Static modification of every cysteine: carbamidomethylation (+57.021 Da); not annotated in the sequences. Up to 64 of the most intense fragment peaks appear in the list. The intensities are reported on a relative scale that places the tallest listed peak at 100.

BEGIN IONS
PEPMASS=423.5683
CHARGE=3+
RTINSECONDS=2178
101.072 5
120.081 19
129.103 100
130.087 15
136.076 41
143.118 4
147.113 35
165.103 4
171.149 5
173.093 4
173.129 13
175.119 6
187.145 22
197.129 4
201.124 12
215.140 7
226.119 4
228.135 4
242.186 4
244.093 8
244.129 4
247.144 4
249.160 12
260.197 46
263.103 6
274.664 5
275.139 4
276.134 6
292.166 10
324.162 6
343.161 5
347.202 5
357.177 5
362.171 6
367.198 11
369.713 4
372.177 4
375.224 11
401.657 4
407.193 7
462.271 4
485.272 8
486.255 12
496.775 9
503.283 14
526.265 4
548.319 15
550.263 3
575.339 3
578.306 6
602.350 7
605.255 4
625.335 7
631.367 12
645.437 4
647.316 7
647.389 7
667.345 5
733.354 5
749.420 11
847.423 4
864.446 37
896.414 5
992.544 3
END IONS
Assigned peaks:
m/z 101.072: immonium Q
m/z 120.081: immonium F
m/z 129.103: y1-H2O
m/z 130.087: y1-NH3
m/z 136.076: immonium Y
m/z 147.113: y1
m/z 228.135: internal VQ
m/z 242.186: y2-H2O
m/z 244.093: internal QD
m/z 244.129: internal KD
m/z 247.144: internal FV
m/z 249.160: a2
m/z 260.197: y2
m/z 263.103: internal DF
m/z 292.166: internal YK
m/z 343.161: internal VQD
m/z 357.177: internal QDL
m/z 362.171: internal DFV
m/z 375.224: y3
m/z 407.193: internal YKD
m/z 485.272: y4-H2O
m/z 486.255: y4-NH3
m/z 496.775: y8 2+
m/z 503.283: y4
m/z 578.306: y9 2+
m/z 602.350: y5
m/z 667.345: b5
m/z 749.420: y6
m/z 847.423: y7-NH3
m/z 864.446: y7
m/z 992.544: y8
Plausible peptides:
1. IYKDFVQDLK: 99%
Formula: C60H93N13O17
Bond coverage: 9 of 9
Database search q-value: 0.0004
Protein: Uncharacterized protein LOC116299663 (LOC116299663, A0A6P8IDF9)
Order taken from the database: none

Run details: In terms of species, the sample is from Actinia fragacea. Protein digestion was performed with trypsin. The spectra come from Q Exactive HF, and fragmentation was by HCD.